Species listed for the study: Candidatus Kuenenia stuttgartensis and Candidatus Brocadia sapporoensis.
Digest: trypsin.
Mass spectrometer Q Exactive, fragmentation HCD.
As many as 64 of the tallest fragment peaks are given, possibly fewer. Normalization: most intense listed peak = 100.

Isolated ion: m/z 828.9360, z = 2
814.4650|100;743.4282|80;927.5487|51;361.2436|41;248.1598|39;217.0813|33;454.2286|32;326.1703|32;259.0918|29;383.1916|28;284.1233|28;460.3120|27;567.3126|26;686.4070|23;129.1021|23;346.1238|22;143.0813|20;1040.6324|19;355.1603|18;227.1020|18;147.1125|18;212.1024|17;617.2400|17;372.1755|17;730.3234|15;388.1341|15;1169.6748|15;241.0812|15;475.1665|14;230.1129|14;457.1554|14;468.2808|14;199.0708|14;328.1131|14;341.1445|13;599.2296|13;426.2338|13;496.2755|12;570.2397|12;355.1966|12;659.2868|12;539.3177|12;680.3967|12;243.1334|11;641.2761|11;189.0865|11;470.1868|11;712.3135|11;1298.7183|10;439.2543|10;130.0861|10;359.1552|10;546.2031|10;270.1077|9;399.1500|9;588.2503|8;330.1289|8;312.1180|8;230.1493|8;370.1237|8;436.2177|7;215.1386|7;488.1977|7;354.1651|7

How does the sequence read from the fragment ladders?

The neutral mass of the precursor (m/z 828.9360, 2+) is 1655.857 Da.

The y ions, taken from the C-terminus, build up from water plus a proton (19.018):
y1 147.1125: +128.0947 = K
y2 248.1598: +101.0473 = T
y3 361.2436: +113.0838 = L/I
y4 460.3120: +99.0684 = V
y6 686.4070: +226.0950 = a gap, perhaps E + P
y7 743.4282: +57.0212 = G
y8 814.4650: +71.0368 = A
y9 927.5487: +113.0837 = L/I
y10 1040.6324: +113.0837 = L/I
y11 1169.6748: +129.0424 = E
y12 1298.7183: +129.0435 = E
MH+ - last y ion: 358.15 = an unresolved gap

b ladder as read from the N-terminus, with a proton (1.007) as the base:
b2 143.0813: +142.0740 = tentatively A + A
b3 230.1129: +87.0316 = S
b4 359.1552: +129.0423 = E
b5 488.1977: +129.0425 = E
b6 617.2400: +129.0423 = E
b7 730.3234: +113.0834 = L/I

That gives (142.0740 Da)SEEELLAG(226.0950 Da)VLTK; these steps do not settle the rest. Any L could be I.

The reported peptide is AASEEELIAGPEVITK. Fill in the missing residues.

142.0740: AA, 142.074 by calculation
226.0950: PE, 226.095 by calculation
Peptide mass: 1655.862 Da (calculated).

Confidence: near certain
Annotated peaks:
- 814.4650: y8
- 743.4282: y7
- 927.5487: y9
- 361.2436: y3
- 248.1598: y2
- 217.0813: internal SE
- 326.1703: internal PEV
- 259.0918: internal EE
- 383.1916: internal GPEV
- 284.1233: internal GPE
- 460.3120: y4
- 686.4070: y6
- 129.1021: y1-H2O
- 346.1238: internal SEE
- 143.0813: b2
- 1040.6324: y10
- 355.1603: internal AGPE
- 227.1020: internal PE
- 147.1125: y1
- 212.1024: b3-H2O
- 617.2400: b6
- 372.1755: internal EEL
- 730.3234: b7
- 388.1341: internal EEE
- 1169.6748: y11
- 241.0812: internal EE-H2O
- 475.1665: internal SEEE
- 230.1129: b3
- 199.0708: internal SE-H2O
- 328.1131: internal SEE-H2O
- 341.1445: b4-H2O
- 599.2296: b6-H2O
- 243.1334: internal EL
- 189.0865: internal SE-CO
- 470.1868: b5-H2O
- 712.3135: b7-H2O
- 1298.7183: y12
- 439.2543: internal PEVI
- 130.0861: y1-NH3
- 359.1552: b4
- 230.1493: y2-H2O
- 370.1237: internal EEE-H2O
- 215.1386: internal IT
- 488.1977: b5
- 354.1651: internal EEL-H2O